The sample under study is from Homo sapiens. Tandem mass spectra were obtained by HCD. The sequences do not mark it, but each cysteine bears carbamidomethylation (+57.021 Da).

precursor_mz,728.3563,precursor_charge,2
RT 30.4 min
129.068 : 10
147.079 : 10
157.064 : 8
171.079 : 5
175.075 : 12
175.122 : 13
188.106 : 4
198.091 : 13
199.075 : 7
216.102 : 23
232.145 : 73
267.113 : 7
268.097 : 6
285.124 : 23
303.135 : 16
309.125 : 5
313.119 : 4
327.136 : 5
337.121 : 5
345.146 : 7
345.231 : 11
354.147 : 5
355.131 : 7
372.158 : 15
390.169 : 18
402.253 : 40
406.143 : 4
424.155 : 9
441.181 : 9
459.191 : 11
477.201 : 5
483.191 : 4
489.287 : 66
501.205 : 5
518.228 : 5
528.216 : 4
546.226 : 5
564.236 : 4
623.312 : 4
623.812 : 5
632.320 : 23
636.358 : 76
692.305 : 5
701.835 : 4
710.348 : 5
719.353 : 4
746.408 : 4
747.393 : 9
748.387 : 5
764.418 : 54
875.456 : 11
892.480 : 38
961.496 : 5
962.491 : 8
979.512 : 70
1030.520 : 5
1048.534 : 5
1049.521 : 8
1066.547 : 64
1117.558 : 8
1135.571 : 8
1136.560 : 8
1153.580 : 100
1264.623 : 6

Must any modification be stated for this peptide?
None to report.

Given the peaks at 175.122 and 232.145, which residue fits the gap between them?
gap=57.023; residue=glycine (G); residue mass=57.021

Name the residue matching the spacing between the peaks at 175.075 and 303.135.
The peaks are 128.060 apart, matching glutamine (Q) with residue mass 128.059.

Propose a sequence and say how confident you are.
SSQSSQSFKISGGR
Probability: 0.95

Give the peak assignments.
y2 232.145; y5 489.287; int. SQ 216.102; b3-H2O 285.124; b4 390.169; b3 303.135; b4-H2O 372.158; int. SQ-H2O 198.091; y1 175.122; b2 175.075; b5-H2O 459.191; a2 147.079; b2-H2O 157.064; b5 477.201; int. SQ-CO 188.106

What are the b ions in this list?
b2, b3, b4 and b5.

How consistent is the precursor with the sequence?
The computed m/z is 728.3630; the error is therefore -9.1 ppm.

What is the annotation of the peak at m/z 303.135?
The ion observed at m/z 303.135 is b3. It represents the first 3 residues (SSQ), charge 1+.

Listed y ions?
y1, y2 and y5.